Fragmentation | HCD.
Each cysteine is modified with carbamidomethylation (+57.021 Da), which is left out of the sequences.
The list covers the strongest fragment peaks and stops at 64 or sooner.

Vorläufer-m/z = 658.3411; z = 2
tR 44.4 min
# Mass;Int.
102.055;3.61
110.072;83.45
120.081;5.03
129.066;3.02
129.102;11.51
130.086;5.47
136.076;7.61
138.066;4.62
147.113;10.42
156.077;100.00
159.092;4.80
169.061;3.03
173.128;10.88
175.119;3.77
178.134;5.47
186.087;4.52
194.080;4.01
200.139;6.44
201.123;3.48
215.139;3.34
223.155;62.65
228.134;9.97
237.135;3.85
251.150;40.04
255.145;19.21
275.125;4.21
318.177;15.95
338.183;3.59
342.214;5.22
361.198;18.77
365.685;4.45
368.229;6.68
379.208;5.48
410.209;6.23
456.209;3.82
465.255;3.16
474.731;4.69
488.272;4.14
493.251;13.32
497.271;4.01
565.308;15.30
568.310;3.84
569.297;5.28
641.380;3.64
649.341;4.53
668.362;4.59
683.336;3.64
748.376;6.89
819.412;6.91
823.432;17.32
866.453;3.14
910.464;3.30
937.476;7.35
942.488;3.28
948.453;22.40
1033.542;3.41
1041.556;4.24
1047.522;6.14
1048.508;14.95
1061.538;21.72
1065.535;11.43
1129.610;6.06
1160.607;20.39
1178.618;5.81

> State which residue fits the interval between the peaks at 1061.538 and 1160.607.
The residue mass of valine (V) is 99.068, which matches the gap of 99.069.

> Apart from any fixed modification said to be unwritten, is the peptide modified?
No, there is none to report.

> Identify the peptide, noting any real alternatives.
HIQNPSAAELVH
Match probability: 99%
Not ruled out: none found

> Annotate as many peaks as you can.
156.077 y1, 255.145 y2, 368.229 y3, 497.271 y4, 568.310 y5, 823.432 y8, 937.476 y9, 1065.535 y10, 1178.618 y11, 251.150 b2, 379.208 b3, 493.251 b4, 748.376 b7, 819.412 b8, 410.209 b8 2+, 948.453 b9, 474.731 b9 2+, 1061.538 b10, 1160.607 b11, 138.066 y1-H2O, 237.135 y2-H2O, 1047.522 y10-H2O, 1048.508 y10-NH3, 361.198 b3-H2O, 365.685 b7-H2O 2+, 223.155 a2, 465.255 a4, 1033.542 a10, 649.341 parent-H2O 2+, 456.209 int(PSAAE), 569.297 int(PSAAEL), 102.055 immonium E, 110.072 immonium H

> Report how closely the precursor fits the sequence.
Calc. m/z 658.3413, error -0.3 ppm.